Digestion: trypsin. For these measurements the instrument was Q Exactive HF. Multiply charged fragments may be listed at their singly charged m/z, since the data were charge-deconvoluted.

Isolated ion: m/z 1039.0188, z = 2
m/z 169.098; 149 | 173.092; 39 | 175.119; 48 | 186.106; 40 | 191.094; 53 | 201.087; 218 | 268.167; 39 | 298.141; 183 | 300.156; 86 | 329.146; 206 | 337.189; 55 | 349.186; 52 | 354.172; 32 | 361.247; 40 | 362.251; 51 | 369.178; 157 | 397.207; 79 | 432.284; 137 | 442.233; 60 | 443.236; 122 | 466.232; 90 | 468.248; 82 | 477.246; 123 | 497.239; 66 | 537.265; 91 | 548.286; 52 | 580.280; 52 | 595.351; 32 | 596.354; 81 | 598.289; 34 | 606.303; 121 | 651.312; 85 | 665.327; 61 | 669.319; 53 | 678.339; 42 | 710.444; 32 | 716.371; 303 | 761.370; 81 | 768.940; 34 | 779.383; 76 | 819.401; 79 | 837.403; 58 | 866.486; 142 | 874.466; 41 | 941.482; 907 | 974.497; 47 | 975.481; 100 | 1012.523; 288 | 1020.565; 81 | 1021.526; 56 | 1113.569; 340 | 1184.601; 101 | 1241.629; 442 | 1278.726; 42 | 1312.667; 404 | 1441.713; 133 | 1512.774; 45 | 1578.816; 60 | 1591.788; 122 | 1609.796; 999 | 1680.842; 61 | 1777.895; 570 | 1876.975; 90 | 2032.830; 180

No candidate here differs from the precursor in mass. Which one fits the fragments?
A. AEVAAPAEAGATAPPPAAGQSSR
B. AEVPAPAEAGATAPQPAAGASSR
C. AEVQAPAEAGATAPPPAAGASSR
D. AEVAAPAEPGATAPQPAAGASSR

B

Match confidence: confident, 99%
Peak annotations:
1609.796	y18
941.482	y10
1777.895	y20
1241.629	y14
1312.667	y15
1113.569	y12
716.371	y8
1012.523	y11
201.087	b2
329.146	internal AEAG
298.141	internal PAE
369.178	internal APAE
169.098	internal PA
1441.713	y16
477.246	y5
1591.788	y18-H2O
1184.601	y13
537.265	internal PAPAEA
466.232	internal PAPAE
1876.975	y21
300.156	b3
468.248	b5
397.207	b4
497.239	internal PAEAGA
1680.842	y19
337.189	internal PAPA
349.186	y3
548.286	y6
175.119	y1
173.092	a2
268.167	internal VPA